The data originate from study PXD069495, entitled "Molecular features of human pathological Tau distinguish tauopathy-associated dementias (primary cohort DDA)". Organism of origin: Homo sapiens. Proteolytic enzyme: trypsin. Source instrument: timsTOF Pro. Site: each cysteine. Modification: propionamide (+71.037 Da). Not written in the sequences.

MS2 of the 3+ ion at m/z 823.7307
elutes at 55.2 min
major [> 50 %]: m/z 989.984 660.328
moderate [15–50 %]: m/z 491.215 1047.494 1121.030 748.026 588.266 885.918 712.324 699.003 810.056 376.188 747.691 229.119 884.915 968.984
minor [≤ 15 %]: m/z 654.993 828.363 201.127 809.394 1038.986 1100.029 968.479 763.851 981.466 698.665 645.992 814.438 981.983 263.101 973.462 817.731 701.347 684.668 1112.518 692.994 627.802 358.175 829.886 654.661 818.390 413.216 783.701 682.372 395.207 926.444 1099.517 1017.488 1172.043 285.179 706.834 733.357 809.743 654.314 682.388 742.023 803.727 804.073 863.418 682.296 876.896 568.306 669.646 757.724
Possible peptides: {"DLFDPIIEDR[Deamidated]HGGYKPSDEHK": "likely, 80%"}
Neutral mass: 2468.170 Da
Peak identities: 229.119 -> b2, 263.101 -> int FD, 358.175 -> b3-H2O, 376.188 -> b3, 395.207 -> y3-H2O, 413.216 -> y3, 491.215 -> b4, 588.266 -> b5, 627.802 -> y11^2, 698.665 -> y18^3, 699.003 -> y18^3+i, 701.347 -> b6, 712.324 -> y6, 747.691 -> y19^3, 748.026 -> y19^3+i, 763.851 -> y13^2, 814.438 -> b7, 817.731 -> p-H2O^3, 828.363 -> y14^2, 884.915 -> y15^2, 981.466 -> y17-NH3^2, 989.984 -> y17^2, 1038.986 -> y18-NH3^2, 1047.494 -> y18^2, 1099.517 -> y10-H2O, 1112.518 -> y19-NH3^2, 1121.030 -> y19^2